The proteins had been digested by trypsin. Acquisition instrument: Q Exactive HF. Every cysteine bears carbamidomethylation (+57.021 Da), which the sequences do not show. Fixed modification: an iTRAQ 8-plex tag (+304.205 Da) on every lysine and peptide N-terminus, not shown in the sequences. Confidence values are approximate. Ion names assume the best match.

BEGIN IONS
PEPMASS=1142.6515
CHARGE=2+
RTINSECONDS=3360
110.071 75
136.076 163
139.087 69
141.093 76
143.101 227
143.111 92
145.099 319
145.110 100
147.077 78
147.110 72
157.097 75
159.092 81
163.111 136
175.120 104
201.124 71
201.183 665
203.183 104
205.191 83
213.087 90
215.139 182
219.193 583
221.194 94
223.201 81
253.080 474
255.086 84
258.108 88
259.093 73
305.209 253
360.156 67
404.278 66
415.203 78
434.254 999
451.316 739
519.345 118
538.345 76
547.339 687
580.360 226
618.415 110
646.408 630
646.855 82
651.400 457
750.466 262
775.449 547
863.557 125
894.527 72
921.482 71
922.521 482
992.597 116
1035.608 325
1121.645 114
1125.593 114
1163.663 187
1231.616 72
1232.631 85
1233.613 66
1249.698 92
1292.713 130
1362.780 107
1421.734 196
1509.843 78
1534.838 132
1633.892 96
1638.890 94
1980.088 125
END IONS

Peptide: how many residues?
A total of 14 residues.

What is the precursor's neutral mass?
2283.288 Da, found by subtracting 1.00728 from the m/z and multiplying the difference by 2.

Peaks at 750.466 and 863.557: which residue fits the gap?
The difference is 113.091, which corresponds to leucine or isoleucine (L/I), residue mass 113.084.

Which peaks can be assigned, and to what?
- 258.108: int QE
- 259.093: int EE
- 434.254: b1
- 451.316: y1
- 519.345: a2
- 547.339: b2
- 580.360: y2
- 618.415: a3
- 646.408: b3
- 651.400: y3
- 750.466: y4
- 775.449: b4
- 863.557: y5
- 894.527: a5
- 922.521: b5
- 992.597: y6
- 1035.608: b6
- 1121.645: y7
- 1163.663: b7
- 1249.698: y8
- 1292.713: b8
- 1362.780: y9
- 1421.734: b9
- 1509.843: y10
- 1534.838: b10
- 1633.892: b11
- 1638.890: y11

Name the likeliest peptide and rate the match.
{"ELVEFLQEEIVAEK": "99%"}

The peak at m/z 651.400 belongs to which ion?
What appears at m/z 651.400 is y3, namely the last 3 residues (AEK), charge 1+.

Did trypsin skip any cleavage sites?
Zero.

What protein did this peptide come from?
GC1qR protein (A0A0A6Z9V2), residues 73 to 86; it is shared, with other genes numbering 1.